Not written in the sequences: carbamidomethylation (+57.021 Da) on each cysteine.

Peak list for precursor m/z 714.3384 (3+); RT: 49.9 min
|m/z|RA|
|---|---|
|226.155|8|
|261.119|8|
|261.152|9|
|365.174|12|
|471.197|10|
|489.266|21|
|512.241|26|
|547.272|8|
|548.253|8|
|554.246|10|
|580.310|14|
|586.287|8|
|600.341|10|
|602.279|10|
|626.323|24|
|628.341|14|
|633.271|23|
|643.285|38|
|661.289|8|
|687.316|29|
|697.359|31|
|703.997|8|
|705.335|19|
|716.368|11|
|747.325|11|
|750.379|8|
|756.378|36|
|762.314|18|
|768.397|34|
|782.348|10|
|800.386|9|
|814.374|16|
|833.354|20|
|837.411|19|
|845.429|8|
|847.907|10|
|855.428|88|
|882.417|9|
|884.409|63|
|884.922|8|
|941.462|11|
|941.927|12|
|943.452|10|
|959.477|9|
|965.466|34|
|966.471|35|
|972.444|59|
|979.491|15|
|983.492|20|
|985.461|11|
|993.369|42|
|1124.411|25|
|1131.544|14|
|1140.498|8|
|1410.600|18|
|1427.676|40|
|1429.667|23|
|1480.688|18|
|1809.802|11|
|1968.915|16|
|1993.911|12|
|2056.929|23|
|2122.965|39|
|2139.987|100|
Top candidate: ATTTHMLESWQSAAHLDNK, high, 99%
Mods: none; Calculated monoisotopic mass: 2140.0008 Da; Share of listed intensity explained: 38%; Bonds covered: 11 of 18; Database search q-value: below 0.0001; From protein: Apolipoprotein B (APOB, A0A673Z788); Protein positions: 1910-1928
Peaks accounted for: [(261.152, "y_2"), (471.197, "TTHM internal"), (489.266, "y_4"), (512.241, "b_5"), (626.323, "y_5"), (643.285, "b_6"), (687.316, "b_12 2+"), (697.359, "y_6"), (750.379, "y_7-H2O"), (768.397, "y_7"), (837.411, "y_8-H2O"), (855.428, "y_8"), (965.466, "y_9-H2O"), (966.471, "y_9-NH3"), (972.444, "b_9"), (983.492, "y_9"), (1140.498, "b_10-H2O"), (1968.915, "y_17")]

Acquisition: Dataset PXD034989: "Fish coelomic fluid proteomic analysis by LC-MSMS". The protein sample was treated with trypsin for digestion. Instrument | timsTOF Pro.